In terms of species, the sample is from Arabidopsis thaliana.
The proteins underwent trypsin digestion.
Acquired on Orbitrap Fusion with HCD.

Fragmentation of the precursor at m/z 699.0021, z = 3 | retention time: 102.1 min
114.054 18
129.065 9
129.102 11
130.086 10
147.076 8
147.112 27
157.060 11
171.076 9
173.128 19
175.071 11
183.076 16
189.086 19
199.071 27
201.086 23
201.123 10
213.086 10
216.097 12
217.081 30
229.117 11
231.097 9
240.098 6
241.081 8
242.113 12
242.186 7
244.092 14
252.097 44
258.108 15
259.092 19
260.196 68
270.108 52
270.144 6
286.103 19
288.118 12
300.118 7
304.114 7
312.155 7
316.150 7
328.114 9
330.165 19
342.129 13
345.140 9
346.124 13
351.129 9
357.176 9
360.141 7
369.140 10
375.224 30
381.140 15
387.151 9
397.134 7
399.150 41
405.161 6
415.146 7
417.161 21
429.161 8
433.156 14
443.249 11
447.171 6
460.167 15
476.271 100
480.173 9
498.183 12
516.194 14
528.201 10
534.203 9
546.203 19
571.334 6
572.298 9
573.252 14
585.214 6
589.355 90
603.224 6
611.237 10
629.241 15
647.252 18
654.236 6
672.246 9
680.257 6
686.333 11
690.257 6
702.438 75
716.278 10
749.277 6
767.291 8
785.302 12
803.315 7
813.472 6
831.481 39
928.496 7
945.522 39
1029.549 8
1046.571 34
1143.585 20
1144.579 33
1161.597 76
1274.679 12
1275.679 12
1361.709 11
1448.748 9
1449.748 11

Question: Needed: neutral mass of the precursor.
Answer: The calculation (m/z − 1.00728) × 3 returns 2093.984 Da.

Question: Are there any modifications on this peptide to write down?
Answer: Yes, specifically acetylation on the N-terminus.

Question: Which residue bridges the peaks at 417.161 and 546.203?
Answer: The peaks are 129.042 apart, matching glutamate (E) with residue mass 129.043.

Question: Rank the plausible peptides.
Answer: [Acetyl]-ASSEETSSIDTNELITDLK - 0.90

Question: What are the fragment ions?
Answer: b1 (114.054), y1-18 (129.102), y1-17 (130.086), SS-28 internal (147.076), y1 (147.112), SS-18 internal (157.060), TS-18 internal (171.076), SI-28 internal (173.128), SS internal (175.071), b2-18 (183.076), TS internal (189.086), SE-18 internal (199.071), b2 (201.086), SI internal (201.123), ET-18 internal (213.086), TN internal (216.097), SE internal (217.081), ID internal (229.117), ET internal (231.097), EE-18 internal (241.081), y2-18 (242.186), NE internal (244.092), EE internal (259.092), y2 (260.196), b3-18 (270.108), SSE-18 internal (286.103), b3 (288.118), SSE internal (304.114), IDT-18 internal (312.155), SID internal (316.150), SEE-18 internal (328.114), IDT internal (330.165), EET-18 internal (342.129), TNE internal (345.140), SEE internal (346.124), NEL internal (357.176), EET internal (360.141), y3 (375.224), b4-18 (399.150), ETSS internal (405.161), b4 (417.161), SSEE internal (433.156), LITD internal (443.249), SEET internal (447.171), DTNE internal (460.167), y4 (476.271), b5 (546.203), y10-18(2+) (572.298), y5 (589.355), b6-18 (629.241), b6 (647.252), y6 (702.438), b7-18 (716.278), y7-18 (813.472), y7 (831.481), y8-17 (928.496), y8 (945.522), y9-17 (1029.549), y9 (1046.571), y10-18 (1143.585), y10-17 (1144.579), y10 (1161.597), y11 (1274.679), y11 13C (1275.679), y12 (1361.709), y13 (1448.748), y13 13C (1449.748)

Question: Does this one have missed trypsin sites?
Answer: No missed cleavages.

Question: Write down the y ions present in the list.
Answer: y1, y2, y3, y4, y5, y6, y7, y8, y9, y10, y11, y12 and y13.